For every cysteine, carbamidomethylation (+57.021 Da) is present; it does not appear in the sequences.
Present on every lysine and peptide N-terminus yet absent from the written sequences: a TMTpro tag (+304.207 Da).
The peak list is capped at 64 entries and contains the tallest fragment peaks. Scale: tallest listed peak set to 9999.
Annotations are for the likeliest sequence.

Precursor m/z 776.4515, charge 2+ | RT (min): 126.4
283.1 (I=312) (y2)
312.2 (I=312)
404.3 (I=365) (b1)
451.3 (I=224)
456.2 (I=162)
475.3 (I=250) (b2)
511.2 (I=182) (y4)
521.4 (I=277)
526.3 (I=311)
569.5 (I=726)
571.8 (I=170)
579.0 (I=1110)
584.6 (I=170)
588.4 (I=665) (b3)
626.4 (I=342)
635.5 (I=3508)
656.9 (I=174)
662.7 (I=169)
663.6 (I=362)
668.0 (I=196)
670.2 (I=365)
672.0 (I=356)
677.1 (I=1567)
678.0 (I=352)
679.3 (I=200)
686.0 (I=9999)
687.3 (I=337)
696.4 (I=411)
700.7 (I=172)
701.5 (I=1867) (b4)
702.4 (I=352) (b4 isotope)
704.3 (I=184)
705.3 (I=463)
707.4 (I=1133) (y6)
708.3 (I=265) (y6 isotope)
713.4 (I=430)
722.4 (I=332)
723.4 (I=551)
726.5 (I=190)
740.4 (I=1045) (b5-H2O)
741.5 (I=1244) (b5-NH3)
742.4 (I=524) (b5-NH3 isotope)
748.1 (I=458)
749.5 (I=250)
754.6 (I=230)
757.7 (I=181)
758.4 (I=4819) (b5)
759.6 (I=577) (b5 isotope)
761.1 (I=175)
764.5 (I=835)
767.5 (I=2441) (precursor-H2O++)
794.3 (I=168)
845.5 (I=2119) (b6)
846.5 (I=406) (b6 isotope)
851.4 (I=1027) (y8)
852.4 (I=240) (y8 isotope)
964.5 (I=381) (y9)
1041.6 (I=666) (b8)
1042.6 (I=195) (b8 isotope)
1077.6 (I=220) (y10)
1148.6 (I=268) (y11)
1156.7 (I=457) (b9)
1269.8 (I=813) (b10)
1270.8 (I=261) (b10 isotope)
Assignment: VALIGSPVDLTY - confident
PTMs: only the fixed ones
Formula: C66[13C]7H119N13[15N]2O21
Precursor mass error: +0.3 ppm
Intensity explained: 47%
Protein's organism: Rattus norvegicus
Residues whose order the peaks leave open: P7-V8, T11-Y12

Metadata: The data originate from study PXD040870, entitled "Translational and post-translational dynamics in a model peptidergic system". Organism(s): Rattus norvegicus. The sample: strain: Sprague Dawley; material: supraoptic nucleus (neuronal cell bodies); group: treatments mixed within TMT plex: control and 48 h water deprivation; fraction: 13. Proteins were proteolysed with trypsin. Mass spectrometer Orbitrap Fusion Lumos, fragmentation CID. Fragment masses are of low resolution, good to about 0.5 m/z.